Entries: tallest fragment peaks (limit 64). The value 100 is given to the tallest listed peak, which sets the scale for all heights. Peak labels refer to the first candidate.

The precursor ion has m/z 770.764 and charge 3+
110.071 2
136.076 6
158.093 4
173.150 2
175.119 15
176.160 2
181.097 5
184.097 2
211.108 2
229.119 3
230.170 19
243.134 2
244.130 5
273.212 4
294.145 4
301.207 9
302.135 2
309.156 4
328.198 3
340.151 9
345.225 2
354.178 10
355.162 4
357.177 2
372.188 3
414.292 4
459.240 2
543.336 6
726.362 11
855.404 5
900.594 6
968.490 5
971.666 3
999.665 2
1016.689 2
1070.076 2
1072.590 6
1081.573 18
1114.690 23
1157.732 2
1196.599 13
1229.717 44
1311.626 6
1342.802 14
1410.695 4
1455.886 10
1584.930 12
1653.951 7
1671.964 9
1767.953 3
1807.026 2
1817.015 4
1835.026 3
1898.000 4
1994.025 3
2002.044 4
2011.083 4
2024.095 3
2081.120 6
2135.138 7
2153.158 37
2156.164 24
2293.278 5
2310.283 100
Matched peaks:
175.119  y1+ +R
345.225  y3+ +GI
726.362  y6+ +SYM
855.404  y7+ +E
968.490  y8+ +L
1081.573  y9+ +L
1196.599  y10+ +D
1311.626  y11+ +D
1410.695  y12+ +V
1767.953  y13+ +K[TMT6plex]
301.207  b1+ +[TMT6plex]-A
414.292  b2+ +I
543.336  b3+ +E
900.594  b4+ +K[TMT6plex]
999.665  b5+ +V
1114.690  b6+ +D
1229.717  b7+ +D
1342.802  b8+ +L
1455.886  b9+ +L
1584.930  b10+ +E
1671.964  b11+ +S
1835.026  b12+ +Y
158.093  y1-NH3+
328.198  y3-NH3+
459.240  y4-NH3+
1653.951  b11-H2O+
1817.015  b12-H2O+
273.212  a1+
971.666  a5+
1807.026  a12+
2310.283  p+
229.119  int. DL
243.134  int. IE
136.076  immonium Y
230.170  cleaved tag
Ranked matches:
#1 [TMT6plex]-AIEK[TMT6plex]VDDLLESYMGIR (almost certain, 99%)
Mods: a TMT 6/10/11-plex tag on the N-terminus and a TMT 6/10/11-plex tag on K4
Monoisotopic mass: 2309.2707 Da
Bond coverage: 14 of 15
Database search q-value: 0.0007
Protein: PDZ domain-containing protein GIPC1 (GIPC1, O14908)
Protein positions: 264-279
Neutral mass: 2309.270 Da

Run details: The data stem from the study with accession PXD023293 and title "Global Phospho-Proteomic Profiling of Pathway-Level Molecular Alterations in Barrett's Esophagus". Sample organism: Homo sapiens. The sample: material: esophageal biopsy; multiplexed: Barrett's esophagus, paired adjacent normal and non-Barrett's control biopsies. The proteins were cleaved with trypsin. The data come from Q Exactive HF-X. Fragment peaks have been charge-reduced to 1+ wherever their charge could be determined.